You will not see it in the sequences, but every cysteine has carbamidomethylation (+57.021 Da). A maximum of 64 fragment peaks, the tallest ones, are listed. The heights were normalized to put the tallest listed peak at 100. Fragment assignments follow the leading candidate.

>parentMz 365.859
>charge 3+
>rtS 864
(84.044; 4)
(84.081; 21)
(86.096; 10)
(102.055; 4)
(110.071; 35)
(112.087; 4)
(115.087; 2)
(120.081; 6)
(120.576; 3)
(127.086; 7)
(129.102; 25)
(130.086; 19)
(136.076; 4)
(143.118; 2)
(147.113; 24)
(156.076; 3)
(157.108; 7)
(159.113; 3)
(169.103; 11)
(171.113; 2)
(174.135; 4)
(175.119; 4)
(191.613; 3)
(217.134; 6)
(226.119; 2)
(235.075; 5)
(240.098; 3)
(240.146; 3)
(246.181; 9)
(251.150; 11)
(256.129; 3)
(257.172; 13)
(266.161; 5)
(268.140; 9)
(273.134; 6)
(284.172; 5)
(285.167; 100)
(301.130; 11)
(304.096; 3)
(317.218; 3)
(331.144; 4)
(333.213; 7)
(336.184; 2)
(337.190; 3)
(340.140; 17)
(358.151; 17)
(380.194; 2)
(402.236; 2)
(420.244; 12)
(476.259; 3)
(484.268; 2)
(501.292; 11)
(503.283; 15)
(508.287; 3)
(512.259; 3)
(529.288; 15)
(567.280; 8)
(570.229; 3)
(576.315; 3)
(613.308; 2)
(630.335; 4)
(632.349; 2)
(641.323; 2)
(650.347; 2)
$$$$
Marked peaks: y_1 +K 147.113 | y_2 +V 246.181 | y_3 +S 333.213 | y_4 +S 420.244 | y_5 +M(+15.99) 567.280 | b_2 +RQ 285.167 | b_3++ +P 191.613 | b_4 +F 529.288 | y_1-H2O 129.102 | y_1-NH3 130.086 | y_4-H2O 402.236 | y_5-CH4SO 503.283 | y_6-CH4SO 650.347 | b_2-NH3 268.140 | b_4-NH3 512.259 | a_2 257.172 | a_4 501.292 | int. QP 226.119 | int. M(+15.99)S 235.075 | immonium Q-NH3 84.044 | immonium K-NH3 84.081 | immonium R-NH3 112.087 | immonium F 120.081
Match: RQPFM(+15.99)SSVK - high
Theoretical neutral mass: 1094.5543 Da
Bonds covered: 7 of 8

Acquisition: The sample was taken from Toxoplasma gondii ME49. Experimental condition: strain: ME49; extract: in-gel tryptic digest. Proteins were digested with trypsin. MS/MS acquired on Orbitrap Eclipse.